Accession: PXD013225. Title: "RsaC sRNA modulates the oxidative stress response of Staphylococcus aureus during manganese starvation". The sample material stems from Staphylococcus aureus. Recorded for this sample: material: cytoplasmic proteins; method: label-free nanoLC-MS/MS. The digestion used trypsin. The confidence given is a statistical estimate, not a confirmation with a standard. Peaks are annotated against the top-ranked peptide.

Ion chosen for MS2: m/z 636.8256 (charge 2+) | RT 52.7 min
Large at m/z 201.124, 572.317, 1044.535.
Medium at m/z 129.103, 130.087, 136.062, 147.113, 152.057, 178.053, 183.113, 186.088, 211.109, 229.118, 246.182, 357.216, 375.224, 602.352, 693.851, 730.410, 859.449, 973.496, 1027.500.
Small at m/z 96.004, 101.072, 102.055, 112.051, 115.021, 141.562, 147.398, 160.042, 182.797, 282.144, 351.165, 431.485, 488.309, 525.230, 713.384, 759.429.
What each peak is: a2 = 201.12; y9 = 1044.54; y6 = 730.41; AN internal = 186.09; y1-18 = 129.10; b2 = 229.12; y1 = 147.11; y8 = 973.50; y2 = 246.18; y7 = 859.45; y3 = 375.22; y1-17 = 130.09; y5 = 602.35; y3-18 = 357.22; y9-17 = 1027.50; b2-18 = 211.11; b5-18 = 525.23; y6-17 = 713.38; a1 = 102.06; b3-18 = 282.14; y4 = 488.31; imm(Q) = 101.07
Ranked matches: {"EVANEQNIEVK": "99%"}
Modifications: none | Theoretical neutral mass: 1271.6357 Da | Mass error: +0.7 ppm | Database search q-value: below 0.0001 | Measured neutral mass: 1271.637 Da | Residues the ladder does not order: E1-V2